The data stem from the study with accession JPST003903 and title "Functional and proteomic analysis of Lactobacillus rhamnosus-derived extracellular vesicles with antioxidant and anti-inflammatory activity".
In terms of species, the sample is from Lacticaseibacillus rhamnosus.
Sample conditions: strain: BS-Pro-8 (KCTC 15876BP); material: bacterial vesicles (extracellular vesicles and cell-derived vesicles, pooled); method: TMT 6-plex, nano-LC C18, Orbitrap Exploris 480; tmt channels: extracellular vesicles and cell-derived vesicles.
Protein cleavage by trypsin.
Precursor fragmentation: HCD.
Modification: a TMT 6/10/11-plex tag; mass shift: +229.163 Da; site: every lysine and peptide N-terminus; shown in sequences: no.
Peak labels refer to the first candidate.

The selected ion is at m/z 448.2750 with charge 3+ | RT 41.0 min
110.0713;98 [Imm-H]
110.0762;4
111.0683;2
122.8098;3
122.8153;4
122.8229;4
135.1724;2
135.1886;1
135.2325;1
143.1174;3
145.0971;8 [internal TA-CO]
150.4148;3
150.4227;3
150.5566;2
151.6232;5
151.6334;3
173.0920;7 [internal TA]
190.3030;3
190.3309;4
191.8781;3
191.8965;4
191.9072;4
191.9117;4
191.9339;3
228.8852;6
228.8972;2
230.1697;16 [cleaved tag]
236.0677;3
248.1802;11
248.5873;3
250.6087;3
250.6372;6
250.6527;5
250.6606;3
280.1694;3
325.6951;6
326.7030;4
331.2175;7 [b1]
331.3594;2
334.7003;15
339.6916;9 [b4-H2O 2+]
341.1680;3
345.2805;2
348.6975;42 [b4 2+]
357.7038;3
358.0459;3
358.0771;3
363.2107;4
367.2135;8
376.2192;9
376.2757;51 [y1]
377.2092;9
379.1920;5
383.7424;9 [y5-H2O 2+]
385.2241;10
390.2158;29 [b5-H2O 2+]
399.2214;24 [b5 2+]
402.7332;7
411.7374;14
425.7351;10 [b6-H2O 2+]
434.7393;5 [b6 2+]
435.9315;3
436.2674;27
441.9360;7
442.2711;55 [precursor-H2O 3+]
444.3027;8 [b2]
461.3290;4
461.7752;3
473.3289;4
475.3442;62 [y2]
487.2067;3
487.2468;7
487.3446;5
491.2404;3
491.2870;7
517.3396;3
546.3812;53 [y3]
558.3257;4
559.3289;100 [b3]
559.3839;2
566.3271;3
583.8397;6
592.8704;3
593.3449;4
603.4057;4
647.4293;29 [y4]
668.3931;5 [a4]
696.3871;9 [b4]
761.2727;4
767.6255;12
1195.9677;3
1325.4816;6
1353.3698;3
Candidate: TLDHTAVK
Probability correct: 0.99
Mods: only the fixed ones
Formula: C54[13C]8H105N13[15N]2O17
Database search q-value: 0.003
Organism: Lacticaseibacillus rhamnosus
Observed mass: 1341.803 Da